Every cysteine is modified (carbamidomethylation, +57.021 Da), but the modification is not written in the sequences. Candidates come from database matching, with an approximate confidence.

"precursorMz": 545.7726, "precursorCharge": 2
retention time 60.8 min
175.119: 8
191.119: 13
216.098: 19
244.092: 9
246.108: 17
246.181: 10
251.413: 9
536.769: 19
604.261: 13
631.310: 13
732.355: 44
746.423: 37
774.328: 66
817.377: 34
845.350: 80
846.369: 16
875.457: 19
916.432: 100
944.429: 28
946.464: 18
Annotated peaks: [(246.11, "b3"), (246.18, "y2"), (536.77, "precursor-H2O²⁺"), (631.31, "y5"), (732.36, "y6"), (774.33, "b7"), (944.43, "b9")]
Proposed peptide: SGTLTYEAVK with a sodium ion in place of a proton (+21.982 Da) (unlocalised)
Conf.: 90%
Species: Pseudomonas aeruginosa; Precursor neutral mass: 1089.531 Da

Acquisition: The sample under study is from Pseudomonas aeruginosa PAO1. Experimental condition: material: cells; medium: M9 minimal medium; time: 16 h (mid-log phase). Enzymatic digestion was performed using trypsin. MS used: Q Exactive.